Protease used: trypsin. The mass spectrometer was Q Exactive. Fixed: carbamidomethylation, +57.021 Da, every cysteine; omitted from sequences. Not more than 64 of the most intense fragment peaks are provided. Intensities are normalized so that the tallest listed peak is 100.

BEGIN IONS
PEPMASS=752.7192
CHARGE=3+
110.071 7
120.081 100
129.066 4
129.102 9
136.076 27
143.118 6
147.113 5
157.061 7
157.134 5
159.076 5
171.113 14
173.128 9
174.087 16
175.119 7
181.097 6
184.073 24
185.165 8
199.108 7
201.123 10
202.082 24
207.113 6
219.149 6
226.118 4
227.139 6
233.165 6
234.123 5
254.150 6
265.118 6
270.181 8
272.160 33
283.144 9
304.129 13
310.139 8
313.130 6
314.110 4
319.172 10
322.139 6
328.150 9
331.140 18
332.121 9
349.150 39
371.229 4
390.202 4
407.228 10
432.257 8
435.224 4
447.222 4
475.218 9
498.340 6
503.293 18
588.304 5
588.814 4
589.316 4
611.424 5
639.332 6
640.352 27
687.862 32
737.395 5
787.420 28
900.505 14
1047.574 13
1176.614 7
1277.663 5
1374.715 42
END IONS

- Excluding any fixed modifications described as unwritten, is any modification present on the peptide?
  Modifications to report: none.

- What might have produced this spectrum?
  {"NSFYTGLVPTEFLFHAISGR": "high"}

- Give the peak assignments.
  110.071: imm H, 120.081: imm F, 136.076: imm Y, 143.118: int. GL-CO, 159.076: int. TG, 171.113: int. GL, 173.128: int. IS-CO, 174.087: a2, 175.119: y1, 181.097: int. PT-H2O, 184.073: b2-H2O, 199.108: int. PT, 201.123: int. IS, 202.082: b2, 254.150: int. TGL-H2O, 265.118: int. YT, 270.181: int. GLV, 272.160: int. TGL, 304.129: int. YTG-H2O, 310.139: int. PTE-H2O, 319.172: y3, 322.139: int. YTG, 328.150: int. PTE, 331.140: b3-H2O, 332.121: b3-NH3, 349.150: b3, 371.229: int. TGLV, 390.202: int. EFL, 432.257: y4, 435.224: int. YTGL, 475.218: int. PTEF, 503.293: y5, 588.304: int. PTEFL, 588.814: y10 2+, 589.316: y10 2+ isotope, 639.332: y11 2+, 640.352: y6, 687.862: y12 2+, 737.395: y13 2+, 787.420: y7, 900.505: y8, 1047.574: y9, 1176.614: y10, 1277.663: y11, 1374.715: y12

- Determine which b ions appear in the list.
  b2 and b3.